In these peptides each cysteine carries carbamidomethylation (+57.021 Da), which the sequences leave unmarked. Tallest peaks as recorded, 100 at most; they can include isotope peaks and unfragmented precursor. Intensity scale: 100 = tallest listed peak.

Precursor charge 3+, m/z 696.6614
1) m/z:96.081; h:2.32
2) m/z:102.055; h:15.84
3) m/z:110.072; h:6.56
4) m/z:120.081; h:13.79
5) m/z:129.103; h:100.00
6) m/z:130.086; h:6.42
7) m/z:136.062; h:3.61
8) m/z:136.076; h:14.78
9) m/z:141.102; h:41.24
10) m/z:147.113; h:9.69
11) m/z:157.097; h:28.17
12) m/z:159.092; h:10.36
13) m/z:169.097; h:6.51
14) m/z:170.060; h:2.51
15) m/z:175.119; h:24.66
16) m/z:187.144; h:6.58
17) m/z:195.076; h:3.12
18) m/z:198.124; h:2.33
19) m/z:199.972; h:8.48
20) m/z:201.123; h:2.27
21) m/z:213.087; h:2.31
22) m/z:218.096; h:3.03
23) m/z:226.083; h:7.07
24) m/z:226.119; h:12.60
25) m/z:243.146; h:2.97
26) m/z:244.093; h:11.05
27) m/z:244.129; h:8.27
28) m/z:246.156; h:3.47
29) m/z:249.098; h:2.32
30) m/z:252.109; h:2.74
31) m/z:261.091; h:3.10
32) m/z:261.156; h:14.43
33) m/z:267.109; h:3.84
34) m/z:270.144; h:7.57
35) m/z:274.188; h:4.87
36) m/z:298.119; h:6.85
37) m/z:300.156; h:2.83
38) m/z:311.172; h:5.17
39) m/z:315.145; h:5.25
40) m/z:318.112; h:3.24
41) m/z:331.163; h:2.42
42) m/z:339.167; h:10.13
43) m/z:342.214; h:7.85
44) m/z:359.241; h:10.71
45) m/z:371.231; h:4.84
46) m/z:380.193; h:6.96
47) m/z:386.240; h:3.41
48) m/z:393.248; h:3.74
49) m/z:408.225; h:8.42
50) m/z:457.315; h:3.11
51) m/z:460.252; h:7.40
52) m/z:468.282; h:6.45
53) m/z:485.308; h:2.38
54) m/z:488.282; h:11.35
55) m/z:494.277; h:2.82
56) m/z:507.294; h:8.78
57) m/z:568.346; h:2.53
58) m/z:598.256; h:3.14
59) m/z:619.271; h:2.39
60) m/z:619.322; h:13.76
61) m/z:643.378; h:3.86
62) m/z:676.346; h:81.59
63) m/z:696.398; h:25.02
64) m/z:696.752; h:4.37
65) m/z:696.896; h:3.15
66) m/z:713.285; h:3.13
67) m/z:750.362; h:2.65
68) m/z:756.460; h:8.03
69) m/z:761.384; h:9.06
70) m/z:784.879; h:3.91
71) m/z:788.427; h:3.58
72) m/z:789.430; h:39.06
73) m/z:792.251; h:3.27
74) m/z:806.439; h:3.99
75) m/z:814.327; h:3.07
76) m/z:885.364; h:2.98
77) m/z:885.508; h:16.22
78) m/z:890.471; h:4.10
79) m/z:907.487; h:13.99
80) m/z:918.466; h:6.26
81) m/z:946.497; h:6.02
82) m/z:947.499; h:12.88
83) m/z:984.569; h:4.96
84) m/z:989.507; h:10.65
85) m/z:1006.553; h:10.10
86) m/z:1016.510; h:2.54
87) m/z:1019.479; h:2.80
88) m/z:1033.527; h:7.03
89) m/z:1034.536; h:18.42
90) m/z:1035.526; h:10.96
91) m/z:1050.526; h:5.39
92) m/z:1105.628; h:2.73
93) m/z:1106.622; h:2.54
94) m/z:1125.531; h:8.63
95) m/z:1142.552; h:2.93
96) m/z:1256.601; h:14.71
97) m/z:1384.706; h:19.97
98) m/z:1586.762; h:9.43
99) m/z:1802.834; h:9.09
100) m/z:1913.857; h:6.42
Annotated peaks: {"175.119": "y1", "246.156": "y2", "359.241": "y3", "488.282": "y4", "619.322": "y5", "676.346": "y6", "789.430": "y7", "918.466": "y8", "989.507": "y9", "1142.552": "y10", "1256.601": "y11", "1384.706": "y12", "750.362": "y13++", "1586.762": "y14", "1802.834": "y16", "157.097": "b2", "1913.857": "b18", "342.214": "y3-NH3", "1125.531": "y10-NH3", "784.879": "y14-H2O++", "129.103": "a2", "243.146": "internal KN", "244.129": "internal DK", "261.091": "internal ME", "300.156": "internal EIG", "318.112": "internal GME", "331.163": "internal SDK", "102.055": "imm E", "110.072": "imm H"}
Candidate sequences: {"GVETDSDKNH(+15.99)AEIGMEIAR": "very high, 99%"}
Mods: oxidation on H10; Formula: C84H138N26O34S; Calculated monoisotopic mass: 2086.9589 Da; Matched intensity: 48%; From protein: Ribonuclease Y (rny, A0A0B7GVG2); Observed mass: 2086.962 Da
Likely also present: ENISGTGASIGLDR, 2+, precursor 695.35. Ions: b2 244.093, y4 460.252, y8 788.427, y10 946.497, y11 1033.527

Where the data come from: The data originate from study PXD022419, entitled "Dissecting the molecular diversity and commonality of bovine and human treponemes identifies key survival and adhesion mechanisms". Conditions of this sample: organism: Treponema phagedenis; material: cell pellet. Cleaved with trypsin. These spectra were measured on Q Exactive.